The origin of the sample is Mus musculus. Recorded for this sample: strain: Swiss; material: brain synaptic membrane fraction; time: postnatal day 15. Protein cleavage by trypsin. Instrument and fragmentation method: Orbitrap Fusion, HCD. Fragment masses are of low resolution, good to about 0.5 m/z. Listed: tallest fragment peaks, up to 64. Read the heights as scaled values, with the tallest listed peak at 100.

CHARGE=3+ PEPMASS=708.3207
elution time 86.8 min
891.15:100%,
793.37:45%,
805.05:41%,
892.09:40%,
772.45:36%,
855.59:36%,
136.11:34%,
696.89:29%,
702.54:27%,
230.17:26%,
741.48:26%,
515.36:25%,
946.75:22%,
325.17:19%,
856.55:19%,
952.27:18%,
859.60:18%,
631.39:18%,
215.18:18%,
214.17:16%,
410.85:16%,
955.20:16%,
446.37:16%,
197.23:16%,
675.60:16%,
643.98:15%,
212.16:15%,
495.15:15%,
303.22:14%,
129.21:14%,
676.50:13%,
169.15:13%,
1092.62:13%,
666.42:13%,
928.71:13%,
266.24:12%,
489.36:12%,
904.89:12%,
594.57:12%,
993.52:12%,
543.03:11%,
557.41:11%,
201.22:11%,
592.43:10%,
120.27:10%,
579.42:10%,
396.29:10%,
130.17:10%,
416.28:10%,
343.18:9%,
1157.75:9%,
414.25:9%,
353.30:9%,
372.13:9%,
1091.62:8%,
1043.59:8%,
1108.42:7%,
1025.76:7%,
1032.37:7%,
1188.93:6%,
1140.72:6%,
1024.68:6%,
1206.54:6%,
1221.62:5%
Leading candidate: [+42.0106]-ATQADLMELDMAM[+15.9949]EPDRK
How sure: highly likely, 85%
Could also be: [+42.0106]-ATQADLMELDM[+15.9949]AMEPDRK (less likely, 15%)
Chemical formula: C86H143N23O33S3
Theoretical neutral mass: 2121.9381 Da
Precursor mass error: +1.0 ppm
Share of listed intensity explained: 37%
Bonds covered: 10 of 17
Observed mass: 2121.940 Da
Order taken from the database: A1-T2, D5-L6, M7-E8, A12-E14, P15-D16, R17-K18
Ions assigned (first sequence):
891.15:100% (y15 2+),
793.37:45% (?),
805.05:41% (b14 2+),
892.09:40% (?),
772.45:36% (?),
855.59:36% (y14 2+),
136.11:34% (?),
696.89:29% (?),
702.54:27% (prec-H2O 3+),
230.17:26% (?),
741.48:26% (y12 2+),
515.36:25% (y4),
946.75:22% (?),
325.17:19% (b3-H2O),
856.55:19% (?),
952.27:18% (?),
859.60:18% (?),
631.39:18% (b11 2+),
215.18:18% (b2),
214.17:16% (?),
410.85:16% (?),
955.20:16% (y16 2+),
446.37:16% (?),
197.23:16% (?),
675.60:16% (?),
643.98:15% (?),
212.16:15% (?),
495.15:15% (?),
303.22:14% (y2),
129.21:14% (?),
676.50:13% (?),
169.15:13% (?),
1092.62:13% (?),
666.42:13% (?),
928.71:13% (?),
266.24:12% (?),
489.36:12% (?),
904.89:12% (?),
594.57:12% (y15 3+),
993.52:12% (y8),
543.03:11% (?),
557.41:11% (?),
201.22:11% (?),
592.43:10% (?),
120.27:10% (?),
579.42:10% (?),
396.29:10% (b4-H2O or y6 2+),
130.17:10% (?),
416.28:10% (?),
343.18:9% (b3),
1157.75:9% (?),
414.25:9% (b4),
353.30:9% (?),
372.13:9% (?),
1091.62:8% (?),
1043.59:8% (?),
1108.42:7% (y9),
1025.76:7% (?),
1032.37:7% (?),
1188.93:6% (?),
1140.72:6% (?),
1024.68:6% (?),
1206.54:6% (?),
1221.62:5% (y10)